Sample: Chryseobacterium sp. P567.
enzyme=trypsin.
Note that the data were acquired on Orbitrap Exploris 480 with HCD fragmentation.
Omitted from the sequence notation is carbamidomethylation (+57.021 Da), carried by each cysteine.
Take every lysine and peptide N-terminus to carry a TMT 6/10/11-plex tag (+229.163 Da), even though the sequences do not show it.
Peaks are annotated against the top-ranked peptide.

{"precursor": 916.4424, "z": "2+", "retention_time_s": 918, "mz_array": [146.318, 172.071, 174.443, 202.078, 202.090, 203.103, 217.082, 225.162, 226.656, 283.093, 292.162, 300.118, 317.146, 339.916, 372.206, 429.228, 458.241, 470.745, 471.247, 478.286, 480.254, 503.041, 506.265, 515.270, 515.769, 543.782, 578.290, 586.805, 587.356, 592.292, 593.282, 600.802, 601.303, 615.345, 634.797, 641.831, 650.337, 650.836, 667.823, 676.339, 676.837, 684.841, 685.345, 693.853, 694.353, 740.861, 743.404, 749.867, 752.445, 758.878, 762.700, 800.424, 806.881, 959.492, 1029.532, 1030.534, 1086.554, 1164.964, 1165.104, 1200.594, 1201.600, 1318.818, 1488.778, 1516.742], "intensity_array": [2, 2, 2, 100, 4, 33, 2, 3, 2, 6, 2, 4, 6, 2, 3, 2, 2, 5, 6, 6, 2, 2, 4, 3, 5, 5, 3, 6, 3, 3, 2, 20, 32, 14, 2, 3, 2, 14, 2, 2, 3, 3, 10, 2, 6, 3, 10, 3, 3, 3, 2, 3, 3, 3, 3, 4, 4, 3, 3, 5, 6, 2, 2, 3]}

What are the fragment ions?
[(203.103, "y2 +PS"), (317.146, "y3 +N"), (478.286, "b2 +TF"), (615.345, "b3 +H"), (743.404, "b4 +Q"), (800.424, "b5 +G"), (1029.532, "b8 +GTA"), (515.270, "b8²⁺"), (1086.554, "b9 +G"), (543.782, "b9²⁺"), (1200.594, "b10 +N"), (600.802, "b10²⁺"), (650.337, "b11²⁺ +V"), (693.853, "b12²⁺ +S"), (300.118, "y3-NH3"), (506.265, "b8-H2O²⁺"), (592.292, "b10-NH3²⁺"), (684.841, "b12-H2O²⁺"), (685.345, "b12-NH3²⁺"), (749.867, "b13-NH3²⁺"), (806.881, "b14-NH3²⁺"), (587.356, "a3"), (1201.600, "b10 iso1")]

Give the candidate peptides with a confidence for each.
TFHQGGTAGNVSENPS - 99%

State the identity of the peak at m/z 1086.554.
mz=1086.554; ion=b9; description=the first 9 residues (TFHQGGTAG), charge 1+